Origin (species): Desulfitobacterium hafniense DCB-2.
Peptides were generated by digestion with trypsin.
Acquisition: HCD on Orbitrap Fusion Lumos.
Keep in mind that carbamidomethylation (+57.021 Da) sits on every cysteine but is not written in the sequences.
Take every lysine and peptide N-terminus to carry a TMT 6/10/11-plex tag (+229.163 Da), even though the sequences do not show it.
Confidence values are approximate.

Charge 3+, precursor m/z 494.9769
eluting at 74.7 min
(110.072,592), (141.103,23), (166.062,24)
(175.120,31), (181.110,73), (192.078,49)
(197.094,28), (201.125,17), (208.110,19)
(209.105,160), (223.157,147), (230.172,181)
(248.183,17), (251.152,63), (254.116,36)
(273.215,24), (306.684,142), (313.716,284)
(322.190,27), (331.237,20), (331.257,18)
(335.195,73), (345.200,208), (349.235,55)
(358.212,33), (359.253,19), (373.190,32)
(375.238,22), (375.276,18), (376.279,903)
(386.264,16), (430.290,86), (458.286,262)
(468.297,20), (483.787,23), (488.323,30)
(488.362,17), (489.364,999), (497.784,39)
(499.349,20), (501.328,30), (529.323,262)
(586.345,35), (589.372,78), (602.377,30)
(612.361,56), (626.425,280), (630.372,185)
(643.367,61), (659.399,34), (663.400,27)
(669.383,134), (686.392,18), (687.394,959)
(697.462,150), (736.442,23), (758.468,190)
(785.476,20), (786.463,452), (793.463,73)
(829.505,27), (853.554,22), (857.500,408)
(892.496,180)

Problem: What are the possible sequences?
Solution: N(deam)IATGVAHIK, high

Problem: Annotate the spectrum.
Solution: 489.364 y2+, 687.394 b5+, 376.279 y1+, 110.072 imm H, 786.463 b6+, 857.500 b7+, 313.716 y3++, 626.425 y3+, 529.323 b3+, 458.286 b2+, 345.200 b1+, 758.468 a6+, 630.372 b4+, 230.172 intact tag, 209.105 internal AH, 697.462 y4+, 223.157 internal HI-CO, 669.383 b5-H2O+, 430.290 a2+, 181.110 internal AH-CO, 251.152 internal HI, 612.361 b4-H2O+, 349.235 y4++, 497.784 b8++, 659.399 a5+, 501.328 a3+, 602.377 a4+, 829.505 a7+, 322.190 internal AHI, 853.554 y6+, 359.253 y1-NH3+

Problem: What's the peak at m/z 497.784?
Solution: That peak, m/z 497.784, is b8++: the first 8 residues (NIATGVAH), charge 2+.

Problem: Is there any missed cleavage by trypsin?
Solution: No.

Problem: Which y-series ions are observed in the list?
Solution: y1, y2, y3, y4 and y6.

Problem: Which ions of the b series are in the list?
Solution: b1, b2, b3, b4, b5, b6, b7 and b8.